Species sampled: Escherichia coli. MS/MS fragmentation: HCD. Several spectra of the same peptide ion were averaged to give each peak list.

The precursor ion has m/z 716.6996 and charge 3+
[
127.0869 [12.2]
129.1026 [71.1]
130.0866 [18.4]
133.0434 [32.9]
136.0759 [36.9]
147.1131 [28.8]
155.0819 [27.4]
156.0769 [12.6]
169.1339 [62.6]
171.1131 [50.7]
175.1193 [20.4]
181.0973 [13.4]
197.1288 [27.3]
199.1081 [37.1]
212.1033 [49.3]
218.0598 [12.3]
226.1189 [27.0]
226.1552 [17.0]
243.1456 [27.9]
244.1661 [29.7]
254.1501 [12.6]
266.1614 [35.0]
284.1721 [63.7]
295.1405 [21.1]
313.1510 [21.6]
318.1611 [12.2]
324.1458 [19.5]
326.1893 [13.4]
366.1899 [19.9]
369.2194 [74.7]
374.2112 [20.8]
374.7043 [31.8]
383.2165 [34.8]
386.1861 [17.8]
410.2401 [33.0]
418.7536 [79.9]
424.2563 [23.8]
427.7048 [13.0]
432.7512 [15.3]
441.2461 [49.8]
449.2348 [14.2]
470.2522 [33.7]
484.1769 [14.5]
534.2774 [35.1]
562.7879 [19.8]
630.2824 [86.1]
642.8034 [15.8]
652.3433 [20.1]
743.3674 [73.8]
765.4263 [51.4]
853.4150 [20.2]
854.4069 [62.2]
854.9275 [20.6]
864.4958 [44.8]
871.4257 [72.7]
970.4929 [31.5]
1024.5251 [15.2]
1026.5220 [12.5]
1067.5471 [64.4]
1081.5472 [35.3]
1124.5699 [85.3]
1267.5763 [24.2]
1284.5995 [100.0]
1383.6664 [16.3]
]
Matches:
  PTNKPNLVC(+57.02)GPVQIC(+57.02)WHK (near certain)
Mods: carbamidomethylation on C9 and carbamidomethylation on C15 | Monoisotopic mass: 2147.0768 Da | Intensity explained: 77%
Peak labels: 147.1131 y1, 284.1721 y2, 470.2522 y3, 630.2824 y4, 743.3674 y5, 871.4257 y6, 970.4929 y7, 1067.5471 y8, 534.2774 y8++, 1124.5699 y9, 562.7879 y9++, 1284.5995 y10, 642.8034 y10++, 1383.6664 y11, 199.1081 b2, 313.1510 b3, 441.2461 b4, 652.3433 b6, 765.4263 b7, 383.2165 b7++, 864.4958 b8, 432.7512 b8++, 1024.5251 b9, 1081.5472 b10, 129.1026 y1-H2O, 130.0866 y1-NH3, 266.1614 y2-H2O, 427.7048 y6-NH3++, 1267.5763 y10-NH3, 181.0973 b2-H2O, 295.1405 b3-H2O, 318.1611 b6-NH3++, 374.2112 b7-H2O++, 374.7043 b7-NH3++, 171.1131 a2, 127.0869 internal GP-CO, 155.0819 internal GP, 169.1339 internal PV-CO, 197.1288 internal PV, 212.1033 internal PN, 218.0598 internal C(+57.02)G, 226.1552 internal KP, 243.1456 internal NK, 254.1501 internal GPV, 324.1458 internal WH, 424.2563 internal PNLV, 484.1769 internal C(+57.02)WH, 133.0434 immonium C(cam)